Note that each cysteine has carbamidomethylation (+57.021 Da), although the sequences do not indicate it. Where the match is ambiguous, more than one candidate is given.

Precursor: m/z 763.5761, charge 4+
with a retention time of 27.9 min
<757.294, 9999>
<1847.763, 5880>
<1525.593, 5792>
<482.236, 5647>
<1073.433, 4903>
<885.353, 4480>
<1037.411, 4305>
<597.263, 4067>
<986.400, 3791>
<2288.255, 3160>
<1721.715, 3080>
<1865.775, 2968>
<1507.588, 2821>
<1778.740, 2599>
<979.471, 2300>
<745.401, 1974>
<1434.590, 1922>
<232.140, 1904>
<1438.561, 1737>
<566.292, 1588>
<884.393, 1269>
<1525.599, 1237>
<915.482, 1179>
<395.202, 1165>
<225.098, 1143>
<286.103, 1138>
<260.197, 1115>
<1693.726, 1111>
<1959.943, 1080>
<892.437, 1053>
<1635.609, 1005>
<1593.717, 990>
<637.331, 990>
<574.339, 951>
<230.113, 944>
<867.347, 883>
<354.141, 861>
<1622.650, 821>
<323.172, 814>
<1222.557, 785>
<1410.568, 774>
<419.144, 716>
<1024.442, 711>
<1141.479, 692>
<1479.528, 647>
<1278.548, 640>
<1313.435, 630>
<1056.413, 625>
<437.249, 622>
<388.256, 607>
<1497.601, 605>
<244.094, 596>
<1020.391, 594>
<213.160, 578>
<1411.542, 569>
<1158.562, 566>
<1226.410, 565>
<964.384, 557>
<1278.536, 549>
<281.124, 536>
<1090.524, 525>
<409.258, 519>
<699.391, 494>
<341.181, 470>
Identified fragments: y2 +GR = 232.14, y3 +Y = 395.20, y4 +S = 482.24, y5 +D = 597.26, y6 +C = 757.29, y7 +Q = 885.35, y8 +T = 986.40, y9 +S = 1073.43, b2 +LV = 213.16, b4 +SH = 437.25, b5 +E = 566.29, b6 +A = 637.33, b8 +CS = 884.39, b10 +PC = 1141.48, b11 +H = 1278.54, b12 +C = 1438.56, b13 +S = 1525.60, b14 +P = 1622.65, b15 +V = 1721.72, b16 +G = 1778.74, b17 +S = 1865.78, b25++ = 1410.57, y7-H2O = 867.35, y9-NH3 = 1056.41, b13-H2O = 1507.59, b17-H2O = 1847.76, b19-H2O++ = 1024.44, a4 = 409.26, a13 = 1497.60, a15 = 1693.73, int. SH = 225.10, int. TQ = 230.11, int. SPVG = 341.18, int. SHE = 354.14
Ranked matches:
#1 LVSHEACSPCHCSPVGSLSTQCDSYGR	0.99
Chemical formula: C122H191N39O45S4 | Error: +0.5 ppm | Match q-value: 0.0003 | Precursor neutral mass: 3050.275 Da | Residues whose order the peaks leave open: L1-V2, S3-H4, C7-S8, P9-C10, G26-R27
Another precursor seems to contribute: SSEDQSM(ox)GNWQIK (2+, m/z 763.33): y2 = 260.20, y3 = 388.26, b4 = 419.14, y4 = 574.34, y6 = 745.40, y7 = 892.44, y8 = 979.47, y10 = 1222.56

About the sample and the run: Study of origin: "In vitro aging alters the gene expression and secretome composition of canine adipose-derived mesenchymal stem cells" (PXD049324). The material is from Canis lupus familiaris. Protease: trypsin. The instrument in this experiment was Q Exactive Plus.